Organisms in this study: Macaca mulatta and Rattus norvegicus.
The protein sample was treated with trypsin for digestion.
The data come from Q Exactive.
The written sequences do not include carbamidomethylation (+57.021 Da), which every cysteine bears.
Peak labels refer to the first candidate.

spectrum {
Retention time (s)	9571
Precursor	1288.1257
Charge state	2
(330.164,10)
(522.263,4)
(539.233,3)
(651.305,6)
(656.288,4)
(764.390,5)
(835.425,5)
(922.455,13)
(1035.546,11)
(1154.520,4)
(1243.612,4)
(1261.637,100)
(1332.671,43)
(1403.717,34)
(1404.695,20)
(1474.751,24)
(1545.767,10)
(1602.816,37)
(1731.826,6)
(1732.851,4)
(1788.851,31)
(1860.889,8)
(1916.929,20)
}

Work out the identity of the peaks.
y4 at 522.263 | y5 at 651.305 | y6 at 764.390 | y7 at 835.425 | y8 at 922.455 | y9 at 1035.546 | y11 at 1261.637 | y12 at 1332.671 | y13 at 1403.717 | y14 at 1474.751 | y15 at 1545.767 | y16 at 1602.816 | y17 at 1731.826 | y18 at 1788.851 | y20 at 1916.929 | y11-H2O at 1243.612 | b13-H2O at 1154.520 | int(SLE) at 330.164

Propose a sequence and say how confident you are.
LSLESEGAGEGAAAAPELSALEEAFR
Estimated confidence: confident, 99%

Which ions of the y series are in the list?
y4, y5, y6, y7, y8, y9, y11, y12, y13, y14, y15, y16, y17, y18 and y20.